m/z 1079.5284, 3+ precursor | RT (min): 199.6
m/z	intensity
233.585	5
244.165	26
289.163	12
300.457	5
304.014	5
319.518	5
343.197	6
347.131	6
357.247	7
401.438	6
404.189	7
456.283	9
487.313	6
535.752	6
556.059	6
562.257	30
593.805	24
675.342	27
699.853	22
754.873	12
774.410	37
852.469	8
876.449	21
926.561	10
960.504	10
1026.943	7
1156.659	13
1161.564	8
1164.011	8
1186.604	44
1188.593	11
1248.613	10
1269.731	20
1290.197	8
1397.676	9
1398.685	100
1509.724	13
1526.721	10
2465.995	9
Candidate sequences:
- SVFDSLNLEEIYNSVQPDPESVVLGTDGGR: 0.90
Formula: C140H218N36O52; Error: +3.5 ppm; Measured neutral mass: 3235.563 Da
Assigned peaks:
y14+ 1398.685
y12+ 1186.604
y8+ 774.410
y6+ 562.257
y7+ 675.342
y12++ 593.805
y14++ 699.853
b8+ 876.449
y15-NH3+ 1509.724
y15-H2O++ 754.873
y3+ 289.163
y10+ 960.504
y15+ 1526.721
y4+ 404.189
Further peaks fit a co-eluting peptide: LTQLPEAVGEC[Carbamidomethyl]ESLTELVLTENQLLTLPK, 3+, precursor 1080.24. Ions: y2+ 244.165, b3+ 343.197, y3+ 357.247, b4+ 456.283, y8+ 926.561, y10+ 1156.659

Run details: The sample was taken from Homo sapiens. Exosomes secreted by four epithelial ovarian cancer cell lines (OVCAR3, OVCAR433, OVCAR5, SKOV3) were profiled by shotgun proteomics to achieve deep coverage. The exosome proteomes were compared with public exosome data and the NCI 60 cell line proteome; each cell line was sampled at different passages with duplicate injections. Sample conditions: strain: OVCAR3; material: exosomes from cell culture; health: epithelial ovarian cancer; method: Q Exactive LC-MS/MS. The method of fragmentation was HCD.